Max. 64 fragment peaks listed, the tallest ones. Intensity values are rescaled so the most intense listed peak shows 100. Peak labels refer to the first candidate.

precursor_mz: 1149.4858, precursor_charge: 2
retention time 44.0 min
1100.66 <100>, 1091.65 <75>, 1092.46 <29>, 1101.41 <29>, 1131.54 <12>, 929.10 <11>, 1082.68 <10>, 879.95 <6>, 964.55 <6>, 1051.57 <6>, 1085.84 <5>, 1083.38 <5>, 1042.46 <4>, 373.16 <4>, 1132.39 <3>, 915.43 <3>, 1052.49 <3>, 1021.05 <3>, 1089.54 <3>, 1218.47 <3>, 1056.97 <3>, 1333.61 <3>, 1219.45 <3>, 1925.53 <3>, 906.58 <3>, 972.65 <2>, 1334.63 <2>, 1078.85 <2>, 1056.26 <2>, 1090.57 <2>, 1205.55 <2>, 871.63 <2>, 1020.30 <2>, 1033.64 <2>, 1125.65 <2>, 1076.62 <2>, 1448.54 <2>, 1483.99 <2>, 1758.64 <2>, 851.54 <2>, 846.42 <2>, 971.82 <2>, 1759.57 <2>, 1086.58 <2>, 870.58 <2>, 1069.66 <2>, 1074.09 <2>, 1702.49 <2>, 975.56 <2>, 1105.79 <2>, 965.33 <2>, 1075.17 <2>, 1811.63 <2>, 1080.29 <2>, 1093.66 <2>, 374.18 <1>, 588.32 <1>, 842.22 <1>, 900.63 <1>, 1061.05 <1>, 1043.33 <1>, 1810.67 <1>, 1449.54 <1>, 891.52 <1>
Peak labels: 373.16 is y(3) | 588.32 is y(5) | 846.42 is y(7) | 879.95 is y(16)-H3PO4++ | 915.43 is y(17)-H3PO4++ | 929.10 is y(16)++ | 964.55 is y(17)++ | 1021.05 is y(18)++ | 1056.26 is y(19)++ | 1089.54 is y(9) | 1090.57 is y(9) iso1 | 1100.66 is precursor-H3PO4++ | 1218.47 is y(10) | 1219.45 is y(10) iso1 | 1333.61 is y(11) | 1334.63 is y(11) iso1 | 1758.64 is y(16)-H3PO4 | 1759.57 is y(16)-H3PO4 iso1 | 1925.53 is b(18)
Call: VSALAGPS[Phospho]SDDENEEESKPEK (0.55) or VSALAGPSS[Phospho]DDENEEESKPEK (0.45)
Protein: E3 ubiquitin-protein ligase HECTD1 (Hectd1, Q69ZR2)
Species: Mus musculus

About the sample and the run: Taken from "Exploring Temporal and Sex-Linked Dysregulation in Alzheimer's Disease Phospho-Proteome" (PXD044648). Derived from Mus musculus. Recorded for this sample: material: hippocampus; time: 9 months of age; extract: TiO2-enriched phosphopeptides. Proteins were subjected to digestion with trypsin. Instrument and fragmentation method: LTQ Orbitrap Elite, CID. MS2 resolution: low (0.5 m/z tolerance).